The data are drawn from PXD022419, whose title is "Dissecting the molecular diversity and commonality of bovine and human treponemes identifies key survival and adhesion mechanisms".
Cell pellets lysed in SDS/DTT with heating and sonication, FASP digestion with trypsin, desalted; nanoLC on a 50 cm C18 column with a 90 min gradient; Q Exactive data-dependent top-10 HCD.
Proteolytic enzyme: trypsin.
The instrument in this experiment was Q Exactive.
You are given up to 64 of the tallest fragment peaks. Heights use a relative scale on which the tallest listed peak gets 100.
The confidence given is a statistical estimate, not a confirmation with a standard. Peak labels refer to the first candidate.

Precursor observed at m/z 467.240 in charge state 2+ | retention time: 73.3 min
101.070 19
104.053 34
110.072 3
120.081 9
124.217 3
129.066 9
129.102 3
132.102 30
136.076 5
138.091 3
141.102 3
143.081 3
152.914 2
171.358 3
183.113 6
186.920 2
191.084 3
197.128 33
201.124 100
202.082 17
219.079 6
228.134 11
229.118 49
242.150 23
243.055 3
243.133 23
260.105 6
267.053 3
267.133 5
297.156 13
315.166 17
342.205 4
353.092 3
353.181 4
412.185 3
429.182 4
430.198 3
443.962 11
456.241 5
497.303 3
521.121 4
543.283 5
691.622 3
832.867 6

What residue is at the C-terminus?
Leucine or isoleucine (L/I).

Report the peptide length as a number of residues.
The peptide has 8 residues.

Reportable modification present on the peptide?
No, none to report.

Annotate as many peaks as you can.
{"immonium Q": 101.070, "immonium M": 104.053, "y1": 132.102, "int. SM-CO": 191.084, "a2": 201.124, "int. NS": 202.082, "int. SM": 219.079, "int. LN": 228.134, "b2": 229.118, "y2-H2O": 242.150, "y2-NH3": 243.133, "int. MQ": 260.105, "int. LNS-H2O": 297.156, "int. LNS": 315.166, "b3": 342.205, "b4": 456.241, "b5": 543.283}

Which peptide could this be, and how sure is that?
1. DLLNSMQI [very high, 99%]

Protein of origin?
Transcriptional coactivator p15 (PC4) C-terminal domain-containing protein (FUT82_04540, A0A0B7GTJ1, Treponema phagedenis), residues 67 to 74.

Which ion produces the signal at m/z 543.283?
Peak m/z 543.283 -> b5: the first 5 residues (DLLNS), charge 1+.

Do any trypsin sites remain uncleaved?
No missed sites.

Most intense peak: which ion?
The ion observed at m/z 201.124 is a2. It represents the first 2 residues (DL), charge 1+, minus CO.